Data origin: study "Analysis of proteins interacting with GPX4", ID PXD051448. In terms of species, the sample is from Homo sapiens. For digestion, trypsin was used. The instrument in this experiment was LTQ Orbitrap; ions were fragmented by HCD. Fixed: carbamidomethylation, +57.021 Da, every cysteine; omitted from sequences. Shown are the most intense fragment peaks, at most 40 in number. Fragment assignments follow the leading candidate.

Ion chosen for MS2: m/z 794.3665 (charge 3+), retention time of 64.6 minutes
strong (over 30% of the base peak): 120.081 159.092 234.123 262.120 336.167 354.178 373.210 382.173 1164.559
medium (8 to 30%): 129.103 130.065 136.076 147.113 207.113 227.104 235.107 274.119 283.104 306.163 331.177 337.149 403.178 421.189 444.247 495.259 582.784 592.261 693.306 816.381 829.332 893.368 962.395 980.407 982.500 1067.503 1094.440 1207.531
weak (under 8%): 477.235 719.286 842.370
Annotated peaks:
* 120.081 = F immonium
* 129.103 = y1-18
* 147.113 = y1
* 159.092 = W immonium
* 207.113 = a2
* 227.104 = internal PE
* 235.107 = b2
* 274.119 = internal SW
* 373.210 = y3
* 403.178 = b3-18
* 421.189 = b3
* 444.247 = y4
* 842.370 = y15-17^2+
* 982.500 = y9
Best hit: FSWFIDDVEVHTAQTHAPEK with an aluminium ion in place of three protons (+23.958 Da) (unlocalised)
Probability correct: 40%
Close rivals: none
Measured neutral mass: 2380.078 Da